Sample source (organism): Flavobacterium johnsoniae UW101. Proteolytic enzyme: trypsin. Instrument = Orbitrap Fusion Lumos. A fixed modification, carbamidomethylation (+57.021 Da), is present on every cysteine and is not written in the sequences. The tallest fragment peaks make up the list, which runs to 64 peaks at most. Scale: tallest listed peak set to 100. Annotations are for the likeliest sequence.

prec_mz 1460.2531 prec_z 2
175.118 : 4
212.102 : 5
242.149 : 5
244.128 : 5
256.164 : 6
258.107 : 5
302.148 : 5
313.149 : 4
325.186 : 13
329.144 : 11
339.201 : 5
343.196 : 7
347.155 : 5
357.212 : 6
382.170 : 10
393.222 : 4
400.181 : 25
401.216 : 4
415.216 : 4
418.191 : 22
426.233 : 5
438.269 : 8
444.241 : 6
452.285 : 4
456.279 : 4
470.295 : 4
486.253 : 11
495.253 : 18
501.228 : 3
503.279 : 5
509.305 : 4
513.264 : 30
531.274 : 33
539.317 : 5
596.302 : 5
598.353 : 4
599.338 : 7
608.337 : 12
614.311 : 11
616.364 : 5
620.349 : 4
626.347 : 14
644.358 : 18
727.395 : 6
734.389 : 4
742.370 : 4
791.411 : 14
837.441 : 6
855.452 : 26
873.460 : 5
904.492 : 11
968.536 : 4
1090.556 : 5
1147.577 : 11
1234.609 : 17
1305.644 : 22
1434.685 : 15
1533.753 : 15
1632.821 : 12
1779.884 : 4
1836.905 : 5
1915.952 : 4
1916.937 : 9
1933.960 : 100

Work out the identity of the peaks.
175.118 = y1, 393.222 = y3, 620.349 = y5, 734.389 = y6, 791.411 = y7, 904.492 = y8, 1090.556 = y10, 1147.577 = y11, 1234.609 = y12, 1305.644 = y13, 1434.685 = y14, 1533.753 = y15, 1632.821 = y16, 1779.884 = y17, 1836.905 = y18, 1933.960 = y19, 347.155 = b4, 418.191 = b5, 531.274 = b6, 644.358 = b7, 873.460 = b9, 1915.952 = y19-H2O, 1916.937 = y19-NH3, 258.107 = b3-H2O, 329.144 = b4-H2O, 400.181 = b5-H2O, 513.264 = b6-H2O, 626.347 = b7-H2O, 855.452 = b9-H2O, 968.536 = b10-H2O, 503.279 = a6, 616.364 = a7, 242.149 = internal LQ, 244.128 = internal TAA, 256.164 = internal AAL, 302.148 = internal PGF, 325.186 = internal LQT-H2O, 343.196 = internal LQT, 357.212 = internal TAAL, 401.216 = internal PGFV, 456.279 = internal LLQT

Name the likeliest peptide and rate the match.
SSTAALLQTIPGFVVEASGGEIGNNLFAR 99%

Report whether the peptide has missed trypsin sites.
Zero missed sites.

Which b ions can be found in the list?
b4, b5, b6, b7 and b9.